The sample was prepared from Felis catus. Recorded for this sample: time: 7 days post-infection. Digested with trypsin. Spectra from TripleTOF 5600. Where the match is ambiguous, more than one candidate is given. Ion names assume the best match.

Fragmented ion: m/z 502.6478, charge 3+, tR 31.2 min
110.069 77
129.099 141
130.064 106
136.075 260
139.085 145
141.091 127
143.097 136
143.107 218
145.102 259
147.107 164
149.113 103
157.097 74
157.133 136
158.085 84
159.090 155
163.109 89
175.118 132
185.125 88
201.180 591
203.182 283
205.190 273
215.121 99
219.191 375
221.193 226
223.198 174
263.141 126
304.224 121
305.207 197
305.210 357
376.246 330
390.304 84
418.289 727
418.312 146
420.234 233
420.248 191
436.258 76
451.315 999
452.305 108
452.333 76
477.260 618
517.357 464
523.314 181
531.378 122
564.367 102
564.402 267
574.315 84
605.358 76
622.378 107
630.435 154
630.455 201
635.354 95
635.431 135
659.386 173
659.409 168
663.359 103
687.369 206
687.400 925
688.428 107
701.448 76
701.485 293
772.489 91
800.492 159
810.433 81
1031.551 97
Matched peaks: 451.315 [y(1) +K[iTRAQ8plex]] | 564.402 [y(2) +L] | 635.431 [y(3) +A] | 420.234 [b(1) +[iTRAQ8plex]-D] | 477.260 [b(2) +G] | 574.315 [b(3) +P] | 687.400 [b(4) +L] | 800.492 [b(5) +L] | 772.489 [a(5)] | 305.210 [whole tag]
Putative peptide: [iTRAQ8plex]-DGPLLAALK[iTRAQ8plex] [fairly high]
Modifications: an iTRAQ 8-plex tag on the N-terminus and an iTRAQ 8-plex tag on K9
Precursor mass error: -14.8 ppm
Explained intensity: 29%
Protein match: Midasin (MDN1, A0ABI7XRH6)
Measured neutral mass: 1504.922 Da